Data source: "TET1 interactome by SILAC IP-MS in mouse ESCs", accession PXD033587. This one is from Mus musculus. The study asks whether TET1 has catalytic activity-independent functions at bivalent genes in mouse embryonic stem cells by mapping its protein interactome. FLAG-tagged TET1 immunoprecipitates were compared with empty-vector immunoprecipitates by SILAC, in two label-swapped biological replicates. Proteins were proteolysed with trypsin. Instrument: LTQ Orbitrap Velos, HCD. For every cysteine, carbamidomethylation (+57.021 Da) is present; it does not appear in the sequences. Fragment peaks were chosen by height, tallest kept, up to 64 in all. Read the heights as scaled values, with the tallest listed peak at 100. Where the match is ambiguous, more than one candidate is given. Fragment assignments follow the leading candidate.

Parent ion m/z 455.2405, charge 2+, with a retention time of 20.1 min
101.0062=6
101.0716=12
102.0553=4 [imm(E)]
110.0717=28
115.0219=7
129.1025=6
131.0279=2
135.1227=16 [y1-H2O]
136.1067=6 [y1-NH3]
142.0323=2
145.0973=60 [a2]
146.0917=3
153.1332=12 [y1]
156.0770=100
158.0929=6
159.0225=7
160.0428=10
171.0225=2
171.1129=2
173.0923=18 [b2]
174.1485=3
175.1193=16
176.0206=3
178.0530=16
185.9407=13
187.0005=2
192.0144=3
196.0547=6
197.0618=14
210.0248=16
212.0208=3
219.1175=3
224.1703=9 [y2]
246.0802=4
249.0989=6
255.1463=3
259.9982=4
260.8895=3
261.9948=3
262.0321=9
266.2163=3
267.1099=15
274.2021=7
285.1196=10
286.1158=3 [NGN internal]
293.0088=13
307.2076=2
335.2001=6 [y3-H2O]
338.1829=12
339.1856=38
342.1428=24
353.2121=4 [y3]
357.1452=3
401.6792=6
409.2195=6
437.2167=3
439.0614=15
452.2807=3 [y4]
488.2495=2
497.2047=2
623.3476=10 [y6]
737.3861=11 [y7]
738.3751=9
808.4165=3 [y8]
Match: TANGNVEAK[+6.0201] (almost certain)
PTMs: a heavy SILAC label on K9
Chemical formula: C30[13C]6H62N12O15
Calculated monoisotopic mass: 908.4659 Da
Precursor error: +0.6 ppm
Intensity explained: 25%
Bond coverage: 7 of 8